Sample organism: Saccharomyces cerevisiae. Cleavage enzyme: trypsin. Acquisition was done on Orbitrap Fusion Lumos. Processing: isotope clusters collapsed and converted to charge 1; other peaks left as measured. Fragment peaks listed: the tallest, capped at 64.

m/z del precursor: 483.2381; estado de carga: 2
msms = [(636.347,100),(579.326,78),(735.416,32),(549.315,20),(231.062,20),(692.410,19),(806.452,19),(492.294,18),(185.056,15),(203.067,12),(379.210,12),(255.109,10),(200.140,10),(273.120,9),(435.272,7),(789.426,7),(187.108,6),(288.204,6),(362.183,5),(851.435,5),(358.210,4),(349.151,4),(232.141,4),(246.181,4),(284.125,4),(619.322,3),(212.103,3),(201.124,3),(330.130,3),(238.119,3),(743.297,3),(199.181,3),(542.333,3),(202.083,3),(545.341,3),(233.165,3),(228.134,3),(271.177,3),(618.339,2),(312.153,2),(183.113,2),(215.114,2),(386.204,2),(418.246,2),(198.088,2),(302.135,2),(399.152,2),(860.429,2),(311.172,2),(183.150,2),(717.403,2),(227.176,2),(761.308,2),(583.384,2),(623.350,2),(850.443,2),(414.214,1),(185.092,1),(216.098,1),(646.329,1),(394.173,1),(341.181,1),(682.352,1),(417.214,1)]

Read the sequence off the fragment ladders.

Precursor m/z 483.2381, charge 2+, neutral mass 964.462 Da.

y ions read from the C-terminal end; the starting point is water plus a proton (19.018):
y2 288.204: +269.186 = possibly L/I + R (order not shown)
y3 435.272: +147.068 = F
y4 549.315: +114.043 = N
y5 636.347: +87.032 = S
y6 735.416: +99.069 = V
y7 850.443: +115.027 = D
Subtracting the last y ion from MH+: 115.03 = D

For the b series, read from the N-terminus and start from a proton (1.007):
b2 231.062: +230.055 = possibly D + D
b3 330.130: +99.068 = V

That gives DDVSNF<gap 269.186>; these steps do not settle the rest.

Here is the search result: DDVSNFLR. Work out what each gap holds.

269.186 = LR (calculated 269.185)
Peptide mass: 964.461 Da (calculated).

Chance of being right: 99%
Peak assignments:
288.204	y2
435.272	y3
549.315	y4
636.347	y5
735.416	y6
850.443	y7
231.062	b2
330.130	b3
271.177	y2-NH3
418.246	y3-NH3
618.339	y5-H2O
619.322	y5-NH3
717.403	y6-H2O
417.214	y7-NH3²⁺
399.152	b4-H2O
203.067	a2
302.135	a3
187.108	int VS
202.083	int SN
349.151	int SNF